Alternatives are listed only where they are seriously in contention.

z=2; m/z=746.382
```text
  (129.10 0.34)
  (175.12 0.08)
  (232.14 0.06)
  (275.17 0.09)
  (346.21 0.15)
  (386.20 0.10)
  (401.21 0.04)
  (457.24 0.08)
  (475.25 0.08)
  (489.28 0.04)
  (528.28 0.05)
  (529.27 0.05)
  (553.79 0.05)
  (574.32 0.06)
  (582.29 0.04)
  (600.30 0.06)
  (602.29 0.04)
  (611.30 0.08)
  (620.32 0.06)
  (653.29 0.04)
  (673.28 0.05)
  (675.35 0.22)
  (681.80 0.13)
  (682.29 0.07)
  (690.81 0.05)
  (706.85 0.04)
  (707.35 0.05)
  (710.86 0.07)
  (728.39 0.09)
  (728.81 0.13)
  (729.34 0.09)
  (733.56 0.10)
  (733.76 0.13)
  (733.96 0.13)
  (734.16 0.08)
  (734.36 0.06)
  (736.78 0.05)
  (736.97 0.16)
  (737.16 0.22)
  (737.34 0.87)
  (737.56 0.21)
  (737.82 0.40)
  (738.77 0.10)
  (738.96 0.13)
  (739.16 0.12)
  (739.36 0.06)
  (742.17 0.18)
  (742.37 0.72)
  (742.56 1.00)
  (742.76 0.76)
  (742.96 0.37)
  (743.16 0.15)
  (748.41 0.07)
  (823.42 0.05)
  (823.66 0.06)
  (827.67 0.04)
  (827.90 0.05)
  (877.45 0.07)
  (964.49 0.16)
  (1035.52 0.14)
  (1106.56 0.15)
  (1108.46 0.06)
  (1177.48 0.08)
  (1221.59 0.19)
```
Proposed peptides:
#1 AAKDAASEKMKEGR, almost certain, 99%
PTMs: none
Chemical formula: C60H106N20O22S
Calculated monoisotopic mass: 1490.7511 Da
Matched intensity: 18%
Bond coverage: 12 of 13
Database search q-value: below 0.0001
Taxon: Akkermansia muciniphila
Order not fixed by the main ion series: K11-E12
Identified fragments: {"175.12": "y(1)", "232.14": "y(2)", "386.20": "b(4)", "457.24": "b(5)", "489.28": "y(4)", "528.28": "b(6)", "553.79": "y(10)++", "602.29": "y(11)-H2O++", "611.30": "y(11)++", "620.32": "y(5)", "675.35": "y(12)++", "710.86": "y(13)++", "748.41": "y(6)", "877.45": "y(7)", "964.49": "y(8)", "1035.52": "y(9)", "1106.56": "y(10)", "1221.59": "y(11)"}

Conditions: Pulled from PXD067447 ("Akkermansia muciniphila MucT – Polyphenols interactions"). The biological material was derived from Akkermansia muciniphila ATCC BAA-835. The sample: strain: MucT (ATCC BAA-835); material: cells; medium: basal medium; treatment: vehicle control; time: 21 h. The proteins were cleaved with trypsin. The instrument was Orbitrap Exploris 480, and the fragmentation method was HCD.